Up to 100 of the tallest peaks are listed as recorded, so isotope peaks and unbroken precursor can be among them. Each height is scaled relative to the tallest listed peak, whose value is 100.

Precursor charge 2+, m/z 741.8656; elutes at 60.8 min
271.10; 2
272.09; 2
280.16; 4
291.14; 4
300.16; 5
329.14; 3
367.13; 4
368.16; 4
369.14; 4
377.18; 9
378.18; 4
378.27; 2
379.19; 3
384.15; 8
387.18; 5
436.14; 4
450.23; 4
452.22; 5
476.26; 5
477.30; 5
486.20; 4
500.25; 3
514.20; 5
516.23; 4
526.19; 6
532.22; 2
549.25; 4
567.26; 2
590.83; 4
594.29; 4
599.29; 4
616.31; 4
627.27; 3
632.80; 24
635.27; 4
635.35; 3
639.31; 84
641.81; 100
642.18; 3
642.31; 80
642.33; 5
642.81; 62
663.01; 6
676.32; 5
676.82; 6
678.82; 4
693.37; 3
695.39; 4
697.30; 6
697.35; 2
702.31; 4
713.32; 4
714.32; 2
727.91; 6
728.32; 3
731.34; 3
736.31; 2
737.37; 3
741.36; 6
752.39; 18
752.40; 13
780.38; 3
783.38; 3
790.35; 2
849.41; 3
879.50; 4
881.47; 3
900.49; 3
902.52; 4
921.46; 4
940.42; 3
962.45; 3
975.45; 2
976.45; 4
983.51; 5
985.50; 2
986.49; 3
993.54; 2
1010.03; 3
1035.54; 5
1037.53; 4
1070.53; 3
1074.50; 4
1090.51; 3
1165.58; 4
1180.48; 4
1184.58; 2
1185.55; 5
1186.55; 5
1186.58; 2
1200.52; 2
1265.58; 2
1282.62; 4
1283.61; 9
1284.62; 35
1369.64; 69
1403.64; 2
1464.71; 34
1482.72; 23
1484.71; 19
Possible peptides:
* ISPDGNFLYVSDR 99%
Mods: none; Precursor mass error: +1.1 ppm; Intensity explained: 56%; Bond coverage: 9 of 12; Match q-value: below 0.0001; Observed mass: 1481.717 Da; Residues whose order the peaks leave open: G5-N6, S11-R13
Identified fragments: b3-18 280.16 | y3 377.18 | y3 iso1 378.18 | y7(2+) 450.23 | b5-18 452.22 | y4 476.26 | y11-18(2+) 632.80 | y5 639.31 | y11(2+) 641.81 | y11(2+) iso1 642.31 | y11(2+) iso2 642.81 | y12-18(2+) 676.32 | y12-17(2+) 676.82 | b7-18 713.32 | b7-18 iso1 714.32 | b7 731.34 | y6 752.40 | y7-18 881.47 | y9 1070.53 | y10 1185.55 | y10 iso1 1186.55 | y11-17 1265.58 | y11 1282.62 | y12 1369.64

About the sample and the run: The sample is from Flavobacterium johnsoniae. Conditions of this sample: medium: CYE medium. Protein cleavage by trypsin. The peptides were measured on timsTOF Pro.